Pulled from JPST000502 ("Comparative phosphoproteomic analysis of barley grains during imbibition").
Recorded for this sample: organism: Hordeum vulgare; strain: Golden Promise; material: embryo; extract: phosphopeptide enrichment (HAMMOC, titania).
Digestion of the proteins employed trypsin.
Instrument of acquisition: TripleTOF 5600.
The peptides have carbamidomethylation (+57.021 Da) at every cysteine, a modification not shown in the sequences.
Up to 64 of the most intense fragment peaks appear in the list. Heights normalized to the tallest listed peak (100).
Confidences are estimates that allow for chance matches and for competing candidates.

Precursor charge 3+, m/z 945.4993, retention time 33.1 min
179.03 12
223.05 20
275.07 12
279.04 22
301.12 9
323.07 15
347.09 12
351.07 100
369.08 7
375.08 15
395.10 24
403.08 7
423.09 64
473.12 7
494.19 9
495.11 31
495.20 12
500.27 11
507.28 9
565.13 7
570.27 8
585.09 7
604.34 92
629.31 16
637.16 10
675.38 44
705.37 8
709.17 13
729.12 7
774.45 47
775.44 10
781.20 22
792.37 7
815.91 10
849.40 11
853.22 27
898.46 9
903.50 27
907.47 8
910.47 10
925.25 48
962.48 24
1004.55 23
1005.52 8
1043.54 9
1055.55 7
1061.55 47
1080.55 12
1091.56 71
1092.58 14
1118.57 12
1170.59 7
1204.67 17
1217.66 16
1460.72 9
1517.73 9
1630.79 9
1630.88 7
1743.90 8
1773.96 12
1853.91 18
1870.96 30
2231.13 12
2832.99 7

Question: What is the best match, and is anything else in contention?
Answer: VSEALEYGLVGVNEGLISTEVAPFGGVK
How sure: highly likely
Other possibilities: VSEALEYGLVGVNEGIISTEVAPFGGVK [less likely]
Leucine and isoleucine cannot be told apart here.

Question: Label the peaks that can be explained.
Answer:
m/z 301.12: internal NEG
m/z 500.27: b5
m/z 604.34: y6
m/z 629.31: b6
m/z 675.38: y7
m/z 774.45: y8
m/z 792.37: b7
m/z 849.40: b8
m/z 903.50: y9
m/z 962.48: b9
m/z 1004.55: y10
m/z 1043.54: b10-H2O
m/z 1061.55: b10
m/z 1091.56: y11
m/z 1118.57: b11
m/z 1204.67: y12
m/z 1217.66: b12
m/z 1460.72: b14
m/z 1517.73: b15
m/z 1743.90: b17
m/z 1773.96: y18
m/z 2231.13: b22

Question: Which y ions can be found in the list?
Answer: y6, y7, y8, y9, y10, y11, y12 and y18.

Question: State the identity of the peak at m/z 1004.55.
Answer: The ion y10 accounts for m/z 1004.55: the last 10 residues (TEVAPFGGVK), charge 1+.

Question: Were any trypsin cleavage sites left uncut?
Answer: It has none.

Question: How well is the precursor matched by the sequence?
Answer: Theoretical m/z = 945.4989, thus error = +0.4 ppm.